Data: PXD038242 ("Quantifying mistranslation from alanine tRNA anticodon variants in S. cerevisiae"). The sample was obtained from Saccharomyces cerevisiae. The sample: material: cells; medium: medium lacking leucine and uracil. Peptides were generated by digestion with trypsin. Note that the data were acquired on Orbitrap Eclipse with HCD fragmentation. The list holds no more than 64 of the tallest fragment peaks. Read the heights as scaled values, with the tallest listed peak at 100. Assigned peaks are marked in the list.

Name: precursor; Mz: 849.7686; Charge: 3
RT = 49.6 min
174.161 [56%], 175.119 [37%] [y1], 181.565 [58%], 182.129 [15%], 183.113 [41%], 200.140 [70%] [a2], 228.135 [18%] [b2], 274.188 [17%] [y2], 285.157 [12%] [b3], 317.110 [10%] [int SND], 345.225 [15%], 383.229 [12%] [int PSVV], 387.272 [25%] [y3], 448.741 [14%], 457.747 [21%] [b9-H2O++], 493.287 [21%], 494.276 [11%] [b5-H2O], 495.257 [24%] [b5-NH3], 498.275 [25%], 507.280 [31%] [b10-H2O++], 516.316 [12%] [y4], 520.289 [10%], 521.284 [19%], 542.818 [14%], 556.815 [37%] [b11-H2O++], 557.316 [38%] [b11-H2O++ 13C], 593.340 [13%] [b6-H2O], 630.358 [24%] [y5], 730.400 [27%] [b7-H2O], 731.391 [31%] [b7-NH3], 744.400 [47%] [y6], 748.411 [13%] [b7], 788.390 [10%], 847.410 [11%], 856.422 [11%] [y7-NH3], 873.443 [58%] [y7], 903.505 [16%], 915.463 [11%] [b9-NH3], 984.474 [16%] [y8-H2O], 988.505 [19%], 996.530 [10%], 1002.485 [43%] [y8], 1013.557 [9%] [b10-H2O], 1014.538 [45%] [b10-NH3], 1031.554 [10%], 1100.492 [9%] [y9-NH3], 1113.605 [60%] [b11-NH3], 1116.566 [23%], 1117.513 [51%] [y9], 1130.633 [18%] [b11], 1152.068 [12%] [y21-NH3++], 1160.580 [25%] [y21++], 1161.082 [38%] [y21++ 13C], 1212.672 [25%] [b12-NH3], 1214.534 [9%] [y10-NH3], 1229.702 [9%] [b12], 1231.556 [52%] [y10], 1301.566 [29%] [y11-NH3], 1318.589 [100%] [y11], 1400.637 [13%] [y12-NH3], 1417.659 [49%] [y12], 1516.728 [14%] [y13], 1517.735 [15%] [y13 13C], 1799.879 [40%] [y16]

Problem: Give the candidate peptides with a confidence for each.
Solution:
#1 QVGNIVHPSVVVSNDEENNELVR (very strong, 99%)

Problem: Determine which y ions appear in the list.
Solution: y1, y2, y3, y4, y5, y6, y7, y8, y9, y10, y11, y12, y13, y16 and y21.

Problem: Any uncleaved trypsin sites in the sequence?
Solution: No missed cleavages.

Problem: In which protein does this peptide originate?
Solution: Serine--tRNA ligase, cytoplasmic (SES1, P07284), residues 107 to 129.